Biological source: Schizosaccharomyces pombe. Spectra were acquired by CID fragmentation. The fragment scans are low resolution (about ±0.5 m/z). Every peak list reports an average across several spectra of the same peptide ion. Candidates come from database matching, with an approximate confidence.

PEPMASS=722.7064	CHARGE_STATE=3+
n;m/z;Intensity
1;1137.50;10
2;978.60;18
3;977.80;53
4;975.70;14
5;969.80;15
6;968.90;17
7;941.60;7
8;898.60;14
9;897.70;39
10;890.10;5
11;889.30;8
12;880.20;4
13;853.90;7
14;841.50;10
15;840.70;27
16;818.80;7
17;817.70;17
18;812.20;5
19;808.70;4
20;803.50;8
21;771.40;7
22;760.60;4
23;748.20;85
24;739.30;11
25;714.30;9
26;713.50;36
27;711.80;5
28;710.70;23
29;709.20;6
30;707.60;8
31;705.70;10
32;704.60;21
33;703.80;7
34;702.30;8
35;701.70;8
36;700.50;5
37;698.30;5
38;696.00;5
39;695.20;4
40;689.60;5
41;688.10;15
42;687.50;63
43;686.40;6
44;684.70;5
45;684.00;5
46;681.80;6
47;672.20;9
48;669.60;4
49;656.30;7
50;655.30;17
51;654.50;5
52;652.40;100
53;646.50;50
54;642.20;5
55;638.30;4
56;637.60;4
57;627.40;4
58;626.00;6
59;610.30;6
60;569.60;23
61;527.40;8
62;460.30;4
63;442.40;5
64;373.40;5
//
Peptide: VLC[Carbamidomethyl]NGQPM[Oxidation]LPVGLSDIAHTK
Chance of being right: 99%
PTMs: carbamidomethylation on C3 and oxidation on M8
Share of listed intensity explained: 43%
Backbone bonds with an ion: 8 of 19
Source protein: Casein kinase II subunit beta (ckb1, P40232)
Residues: 116-135
Species: Schizosaccharomyces pombe
Order not shown by the fragments: V1-L2, G5-Q6, P7-M8, P10-V11, G12-L13, S14-K20
Identified fragments:
771.40,y7+
941.60,y9+
1137.50,y11+
569.60,y11++
626.00,y12++
748.20,y14++
840.70,y16++
897.70,y17++
977.80,y18++
652.40,y18+++
672.20,b6+
698.30,b13++
655.30,b6-NH3+
656.30,b6-NH3+ 13C